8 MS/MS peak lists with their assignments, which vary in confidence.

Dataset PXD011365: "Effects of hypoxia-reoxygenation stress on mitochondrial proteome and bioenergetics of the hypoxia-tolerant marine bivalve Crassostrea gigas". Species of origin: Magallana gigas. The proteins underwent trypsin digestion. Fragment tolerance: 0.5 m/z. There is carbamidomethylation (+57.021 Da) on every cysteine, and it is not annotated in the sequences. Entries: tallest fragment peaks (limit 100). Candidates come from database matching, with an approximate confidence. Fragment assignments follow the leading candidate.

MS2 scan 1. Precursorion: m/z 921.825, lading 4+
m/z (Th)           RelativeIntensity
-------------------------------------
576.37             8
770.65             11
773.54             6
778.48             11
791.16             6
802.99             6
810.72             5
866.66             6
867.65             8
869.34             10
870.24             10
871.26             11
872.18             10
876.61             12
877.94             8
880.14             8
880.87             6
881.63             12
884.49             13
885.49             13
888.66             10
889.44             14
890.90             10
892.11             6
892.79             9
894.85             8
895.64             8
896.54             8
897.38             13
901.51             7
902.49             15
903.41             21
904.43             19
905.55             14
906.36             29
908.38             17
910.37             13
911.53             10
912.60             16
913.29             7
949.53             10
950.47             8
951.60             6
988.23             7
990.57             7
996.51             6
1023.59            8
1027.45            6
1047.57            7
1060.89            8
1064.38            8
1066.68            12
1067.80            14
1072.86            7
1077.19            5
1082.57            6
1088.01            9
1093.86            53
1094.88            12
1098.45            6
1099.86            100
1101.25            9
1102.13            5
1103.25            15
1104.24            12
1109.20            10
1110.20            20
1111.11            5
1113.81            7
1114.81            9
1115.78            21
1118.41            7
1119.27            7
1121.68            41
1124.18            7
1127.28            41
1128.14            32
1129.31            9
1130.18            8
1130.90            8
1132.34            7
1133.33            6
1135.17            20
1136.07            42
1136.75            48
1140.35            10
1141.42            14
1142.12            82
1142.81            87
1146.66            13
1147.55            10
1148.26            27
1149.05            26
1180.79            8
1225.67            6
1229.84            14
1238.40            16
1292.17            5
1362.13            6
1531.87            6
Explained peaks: no ion series assigned
Putative peptide: unidentified

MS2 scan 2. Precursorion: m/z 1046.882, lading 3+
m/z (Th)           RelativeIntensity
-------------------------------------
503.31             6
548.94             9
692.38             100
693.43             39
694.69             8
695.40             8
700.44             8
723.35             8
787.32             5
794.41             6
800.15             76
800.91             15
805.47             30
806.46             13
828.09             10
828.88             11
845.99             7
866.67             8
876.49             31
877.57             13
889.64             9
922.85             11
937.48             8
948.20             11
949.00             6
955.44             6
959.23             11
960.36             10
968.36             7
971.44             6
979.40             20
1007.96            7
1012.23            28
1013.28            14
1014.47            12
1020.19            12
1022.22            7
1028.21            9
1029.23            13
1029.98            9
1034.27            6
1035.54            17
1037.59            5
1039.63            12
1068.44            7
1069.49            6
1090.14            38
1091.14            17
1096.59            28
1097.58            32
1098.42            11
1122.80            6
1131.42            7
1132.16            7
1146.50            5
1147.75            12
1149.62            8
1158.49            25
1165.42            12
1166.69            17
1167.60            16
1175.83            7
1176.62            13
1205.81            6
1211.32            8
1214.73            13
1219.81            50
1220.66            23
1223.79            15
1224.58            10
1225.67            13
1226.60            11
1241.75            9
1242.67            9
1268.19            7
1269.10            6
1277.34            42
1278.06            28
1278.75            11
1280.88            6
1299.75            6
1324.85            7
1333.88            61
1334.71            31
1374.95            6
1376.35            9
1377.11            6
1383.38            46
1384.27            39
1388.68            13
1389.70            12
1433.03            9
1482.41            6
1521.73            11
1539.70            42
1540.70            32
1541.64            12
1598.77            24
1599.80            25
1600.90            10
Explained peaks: no ion series assigned
Putative peptide: unidentified

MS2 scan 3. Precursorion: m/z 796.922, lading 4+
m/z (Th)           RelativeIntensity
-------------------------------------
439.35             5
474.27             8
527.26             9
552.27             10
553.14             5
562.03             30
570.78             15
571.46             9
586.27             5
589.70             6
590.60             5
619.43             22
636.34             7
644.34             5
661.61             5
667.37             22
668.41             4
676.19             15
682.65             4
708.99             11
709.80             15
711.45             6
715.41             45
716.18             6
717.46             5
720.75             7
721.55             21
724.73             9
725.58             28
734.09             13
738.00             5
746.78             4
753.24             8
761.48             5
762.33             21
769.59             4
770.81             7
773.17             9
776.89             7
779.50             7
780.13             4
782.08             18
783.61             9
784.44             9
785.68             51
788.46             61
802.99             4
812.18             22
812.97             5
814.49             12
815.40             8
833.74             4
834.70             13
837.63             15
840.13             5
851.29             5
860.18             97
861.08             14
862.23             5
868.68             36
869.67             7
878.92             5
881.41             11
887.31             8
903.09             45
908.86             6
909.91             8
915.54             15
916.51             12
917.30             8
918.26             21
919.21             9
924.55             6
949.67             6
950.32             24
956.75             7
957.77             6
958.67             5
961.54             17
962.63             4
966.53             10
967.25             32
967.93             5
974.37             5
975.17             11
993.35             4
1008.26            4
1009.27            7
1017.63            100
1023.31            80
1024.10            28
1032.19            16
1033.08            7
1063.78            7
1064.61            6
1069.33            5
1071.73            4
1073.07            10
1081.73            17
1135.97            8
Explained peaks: no ion series assigned
Putative peptide: not identified

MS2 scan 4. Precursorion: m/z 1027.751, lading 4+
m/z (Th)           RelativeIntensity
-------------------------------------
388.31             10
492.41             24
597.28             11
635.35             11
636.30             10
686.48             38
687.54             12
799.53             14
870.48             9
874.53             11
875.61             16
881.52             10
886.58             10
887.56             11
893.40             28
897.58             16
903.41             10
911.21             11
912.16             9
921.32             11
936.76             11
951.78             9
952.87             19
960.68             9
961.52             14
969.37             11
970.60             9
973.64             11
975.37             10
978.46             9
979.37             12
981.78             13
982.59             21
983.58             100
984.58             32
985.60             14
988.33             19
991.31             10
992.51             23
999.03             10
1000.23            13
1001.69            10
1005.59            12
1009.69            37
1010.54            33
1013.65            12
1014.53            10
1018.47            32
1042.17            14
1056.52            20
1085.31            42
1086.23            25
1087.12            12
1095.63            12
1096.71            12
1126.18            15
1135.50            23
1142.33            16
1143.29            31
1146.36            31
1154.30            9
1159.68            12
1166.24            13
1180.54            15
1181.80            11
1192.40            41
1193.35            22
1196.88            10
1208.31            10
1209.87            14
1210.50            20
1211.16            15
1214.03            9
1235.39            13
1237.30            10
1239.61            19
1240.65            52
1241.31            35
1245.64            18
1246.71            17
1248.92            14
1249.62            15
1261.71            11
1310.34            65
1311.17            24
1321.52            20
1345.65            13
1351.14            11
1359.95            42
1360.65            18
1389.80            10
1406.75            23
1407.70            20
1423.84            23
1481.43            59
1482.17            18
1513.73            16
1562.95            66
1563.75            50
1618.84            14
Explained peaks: no ion series assigned
Putative peptide: unassigned

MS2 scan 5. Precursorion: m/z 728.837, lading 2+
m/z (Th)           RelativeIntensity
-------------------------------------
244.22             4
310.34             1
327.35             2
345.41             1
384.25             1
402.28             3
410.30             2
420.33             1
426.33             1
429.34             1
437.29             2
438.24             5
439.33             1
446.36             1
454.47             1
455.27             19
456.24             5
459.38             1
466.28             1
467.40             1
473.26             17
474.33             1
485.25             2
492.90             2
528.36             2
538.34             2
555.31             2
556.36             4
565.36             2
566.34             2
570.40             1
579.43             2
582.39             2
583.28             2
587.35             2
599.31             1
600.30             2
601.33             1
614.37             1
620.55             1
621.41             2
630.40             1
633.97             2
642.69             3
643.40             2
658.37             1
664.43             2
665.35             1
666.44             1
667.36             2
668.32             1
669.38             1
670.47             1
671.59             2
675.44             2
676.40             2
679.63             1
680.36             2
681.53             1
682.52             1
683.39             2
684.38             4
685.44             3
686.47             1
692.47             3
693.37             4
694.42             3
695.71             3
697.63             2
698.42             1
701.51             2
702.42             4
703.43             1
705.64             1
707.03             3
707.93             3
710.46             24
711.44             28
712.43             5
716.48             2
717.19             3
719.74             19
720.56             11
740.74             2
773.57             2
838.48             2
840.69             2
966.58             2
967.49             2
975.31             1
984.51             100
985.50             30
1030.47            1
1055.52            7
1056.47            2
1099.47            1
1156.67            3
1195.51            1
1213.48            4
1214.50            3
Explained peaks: no ion series assigned
Putative peptide: unidentified

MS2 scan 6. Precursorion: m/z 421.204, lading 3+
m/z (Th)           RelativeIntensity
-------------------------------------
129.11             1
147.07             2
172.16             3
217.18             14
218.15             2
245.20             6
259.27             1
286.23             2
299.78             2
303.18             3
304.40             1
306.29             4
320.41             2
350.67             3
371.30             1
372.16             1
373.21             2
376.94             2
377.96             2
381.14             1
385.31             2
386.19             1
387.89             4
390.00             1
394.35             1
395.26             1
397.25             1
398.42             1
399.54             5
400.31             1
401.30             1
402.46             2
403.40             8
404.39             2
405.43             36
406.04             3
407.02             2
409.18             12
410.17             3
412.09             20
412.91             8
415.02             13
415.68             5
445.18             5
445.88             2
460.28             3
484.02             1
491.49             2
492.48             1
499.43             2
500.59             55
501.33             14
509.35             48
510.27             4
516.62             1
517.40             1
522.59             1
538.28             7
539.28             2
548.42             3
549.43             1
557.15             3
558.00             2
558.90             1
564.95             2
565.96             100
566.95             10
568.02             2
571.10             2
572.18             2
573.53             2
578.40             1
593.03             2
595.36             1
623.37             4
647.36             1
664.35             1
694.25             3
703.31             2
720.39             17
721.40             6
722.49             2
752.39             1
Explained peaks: no ion series assigned
Putative peptide: none found

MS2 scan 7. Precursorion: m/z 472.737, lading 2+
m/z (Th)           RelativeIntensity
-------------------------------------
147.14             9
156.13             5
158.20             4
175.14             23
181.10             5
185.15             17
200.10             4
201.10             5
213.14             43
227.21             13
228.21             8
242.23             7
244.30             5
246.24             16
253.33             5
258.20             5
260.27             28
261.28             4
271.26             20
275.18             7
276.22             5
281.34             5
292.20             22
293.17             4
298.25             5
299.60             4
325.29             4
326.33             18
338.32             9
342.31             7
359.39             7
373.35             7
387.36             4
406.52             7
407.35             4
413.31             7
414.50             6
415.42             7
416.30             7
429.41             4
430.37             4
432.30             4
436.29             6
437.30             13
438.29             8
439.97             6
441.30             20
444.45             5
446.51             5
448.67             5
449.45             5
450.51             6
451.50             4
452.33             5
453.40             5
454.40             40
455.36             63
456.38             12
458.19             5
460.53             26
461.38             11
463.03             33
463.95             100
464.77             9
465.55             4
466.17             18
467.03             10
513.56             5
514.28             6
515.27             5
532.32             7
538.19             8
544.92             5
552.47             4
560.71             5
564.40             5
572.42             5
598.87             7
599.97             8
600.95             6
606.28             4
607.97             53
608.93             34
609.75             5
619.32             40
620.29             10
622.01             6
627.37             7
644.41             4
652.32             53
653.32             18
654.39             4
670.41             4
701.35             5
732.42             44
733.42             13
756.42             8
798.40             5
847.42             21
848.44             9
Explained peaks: no ion series assigned
Putative peptide: none found

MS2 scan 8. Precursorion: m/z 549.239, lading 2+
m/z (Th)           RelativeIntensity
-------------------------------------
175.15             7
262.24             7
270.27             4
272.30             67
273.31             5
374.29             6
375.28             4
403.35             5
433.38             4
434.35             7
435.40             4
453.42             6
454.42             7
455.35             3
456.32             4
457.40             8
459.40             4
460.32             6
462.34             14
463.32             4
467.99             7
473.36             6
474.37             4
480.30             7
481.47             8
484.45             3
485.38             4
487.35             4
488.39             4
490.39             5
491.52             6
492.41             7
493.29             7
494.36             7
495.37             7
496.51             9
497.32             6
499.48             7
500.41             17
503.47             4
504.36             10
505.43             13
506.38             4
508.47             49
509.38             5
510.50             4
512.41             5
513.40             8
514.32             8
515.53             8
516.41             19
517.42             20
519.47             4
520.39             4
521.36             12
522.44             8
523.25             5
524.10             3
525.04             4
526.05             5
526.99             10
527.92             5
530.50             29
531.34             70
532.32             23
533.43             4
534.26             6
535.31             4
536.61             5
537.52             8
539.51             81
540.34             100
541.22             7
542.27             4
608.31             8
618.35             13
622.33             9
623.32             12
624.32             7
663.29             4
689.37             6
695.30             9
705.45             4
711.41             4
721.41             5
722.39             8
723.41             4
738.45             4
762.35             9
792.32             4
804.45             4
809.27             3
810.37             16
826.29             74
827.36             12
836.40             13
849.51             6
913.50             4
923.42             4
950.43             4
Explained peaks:
262.24,y2
270.27,b3-H2O
403.35,b4
434.35,y4
462.34,y9++ or a5
490.39,b5
521.36,y5
540.34,p-H2O++
608.31,y6
695.30,y7
721.41,b8
792.32,y8-H2O
810.37,y8
836.40,b9
Putative peptide: SSIDSSSGDSR
Conf.: near certain, 99%